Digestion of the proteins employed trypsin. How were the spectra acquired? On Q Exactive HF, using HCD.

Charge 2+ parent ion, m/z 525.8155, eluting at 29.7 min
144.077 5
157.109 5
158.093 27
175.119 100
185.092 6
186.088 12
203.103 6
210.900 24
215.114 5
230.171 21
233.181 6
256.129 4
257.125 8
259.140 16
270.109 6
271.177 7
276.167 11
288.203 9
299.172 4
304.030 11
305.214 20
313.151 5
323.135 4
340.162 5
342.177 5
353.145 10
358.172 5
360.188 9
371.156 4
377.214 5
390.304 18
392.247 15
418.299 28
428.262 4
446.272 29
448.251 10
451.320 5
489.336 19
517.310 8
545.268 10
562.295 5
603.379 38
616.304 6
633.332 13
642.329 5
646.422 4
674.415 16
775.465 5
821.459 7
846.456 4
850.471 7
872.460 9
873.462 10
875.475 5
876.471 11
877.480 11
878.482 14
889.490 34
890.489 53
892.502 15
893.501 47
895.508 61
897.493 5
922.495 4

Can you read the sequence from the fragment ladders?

At charge 2+, a precursor m/z of 525.8155 gives a neutral mass of 1049.616 Da.

y ions in order from the C-terminus, measured from water plus a proton (19.018):
y1 175.119: +156.101 = R
y2 276.167: +101.048 = T
y3 377.214: +101.047 = T
y4 448.251: +71.037 = A
y5 562.295: +114.044 = N
y6 633.332: +71.037 = A
Last y ion to MH+: 417.29 = L/I with the terminal +304.21

From the N-terminus, the b series, with one proton (1.007) as its origin:
b1 418.299: +417.292 = L/I with the terminal +304.21
b2 489.336: +71.037 = A
b3 603.379: +114.043 = N
b4 674.415: +71.036 = A
b5 775.465: +101.050 = T
The gap from the last b ion to the whole peptide (MH+, less water) is 257.15, which corresponds to tentatively R + T, order unknown

Answer: the peptide is (tmtpro)-IANATTR, with calculated mass 1049.615 Da. Caveat: nothing in these steps tells L from I.

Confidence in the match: very strong, 99%
Labelled peaks: {"y1-H2O+": 157.109, "y1-NH3+": 158.093, "y1+": 175.119, "internal-ANA": 257.125, "y2-NH3+": 259.140, "y2+": 276.167, "intact tag": 305.214, "internal-ANAT": 358.172, "y3-NH3+": 360.188, "y3+": 377.214, "a1+": 390.304, "b1+": 418.299, "y4+": 448.251, "b2+": 489.336, "y5-NH3+": 545.268, "y5+": 562.295, "b3+": 603.379, "y6-NH3+": 616.304, "y6+": 633.332, "a4+": 646.422, "b4+": 674.415, "b5+": 775.465}